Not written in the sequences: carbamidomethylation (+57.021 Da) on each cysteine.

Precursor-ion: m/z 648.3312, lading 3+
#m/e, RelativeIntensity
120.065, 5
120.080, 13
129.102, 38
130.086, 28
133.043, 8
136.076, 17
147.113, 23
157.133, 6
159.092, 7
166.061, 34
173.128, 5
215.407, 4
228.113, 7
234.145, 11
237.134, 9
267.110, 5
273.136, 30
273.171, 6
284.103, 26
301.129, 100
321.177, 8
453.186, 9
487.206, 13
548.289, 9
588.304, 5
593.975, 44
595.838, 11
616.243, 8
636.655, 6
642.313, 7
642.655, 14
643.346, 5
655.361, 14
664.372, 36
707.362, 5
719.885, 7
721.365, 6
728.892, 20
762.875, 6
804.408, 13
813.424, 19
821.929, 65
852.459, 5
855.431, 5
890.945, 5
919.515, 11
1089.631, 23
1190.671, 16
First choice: YHWEHTGLTLREVSSK [0.99]
Mods: none
Explained intensity: 76%
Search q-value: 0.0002
From protein: Apolipoprotein B-100 (APOB, P04114)
Position in protein: 4088-4103
Species: Homo sapiens
Precursor neutral mass: 1941.972 Da
Assignments:
- 147.113: y1
- 234.145: y2
- 321.177: y3
- 919.515: y8
- 1089.631: y10
- 1190.671: y11
- 595.838: y11^2
- 664.372: y12^2
- 728.892: y13^2
- 821.929: y14^2
- 548.289: y14^3
- 593.975: y15^3
- 301.129: b2
- 487.206: b3
- 616.243: b4
- 855.431: b14^2
- 129.102: y1-H2O
- 130.086: y1-NH3
- 655.361: y12-H2O^2
- 719.885: y13-H2O^2
- 813.424: y14-NH3^2
- 273.136: a2
- 642.655: parent-NH3^3
- 267.110: internal EH
- 453.186: internal HWE
- 136.076: Imm-Y
- 159.092: Imm-W

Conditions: Sample from Homo sapiens. Recorded for this sample: material: L-PRF conditioned medium; extract: conditioned medium, 3 kDa ultrafiltration. Protease: trypsin. For these measurements the instrument was LTQ Orbitrap Elite and fragmentation was done by HCD.